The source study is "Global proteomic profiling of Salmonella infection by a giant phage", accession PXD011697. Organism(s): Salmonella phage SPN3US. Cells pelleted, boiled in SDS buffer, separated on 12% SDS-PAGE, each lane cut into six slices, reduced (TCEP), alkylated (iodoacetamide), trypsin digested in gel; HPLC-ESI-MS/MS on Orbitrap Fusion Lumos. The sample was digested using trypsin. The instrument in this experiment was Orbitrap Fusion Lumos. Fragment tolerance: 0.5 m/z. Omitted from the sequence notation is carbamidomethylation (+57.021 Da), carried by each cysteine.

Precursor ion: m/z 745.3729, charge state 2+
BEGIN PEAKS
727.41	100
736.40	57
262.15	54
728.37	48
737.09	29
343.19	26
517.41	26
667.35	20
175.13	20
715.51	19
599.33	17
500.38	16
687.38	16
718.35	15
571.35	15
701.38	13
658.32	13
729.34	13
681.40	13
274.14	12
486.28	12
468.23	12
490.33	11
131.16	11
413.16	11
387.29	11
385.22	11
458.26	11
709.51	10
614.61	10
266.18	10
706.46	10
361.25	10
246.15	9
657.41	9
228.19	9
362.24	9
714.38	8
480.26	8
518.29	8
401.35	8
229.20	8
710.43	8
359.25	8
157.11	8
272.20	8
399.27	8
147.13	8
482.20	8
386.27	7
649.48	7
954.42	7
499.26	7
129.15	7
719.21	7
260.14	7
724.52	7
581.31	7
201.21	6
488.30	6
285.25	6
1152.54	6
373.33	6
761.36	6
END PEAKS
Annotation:
ion	m/z
y(1)	175.13
y(2)	262.15
y(4)	490.33
y(6)	761.36
y(12)++	667.35
b(2)	228.19
b(3)	343.19
y(1)-H2O	157.11
y(3)-H2O	359.25
y(8)-H2O++	486.28
a(1)	129.15
a(7)	701.38
b(12)++ or y(12)-H2O++	658.32
precursor-H2O++	736.40
Putative peptide: RADGTLDRDLDSR, very strong
PTMs: none
Elemental formula: C58H100N22O24
Precursor error: +2.1 ppm
Matched intensity: 29%
Backbone bonds with an ion: 7 of 12
Measured neutral mass: 1488.731 Da
Stretches of unproven order: G4-D7, R8-D9, L10-D11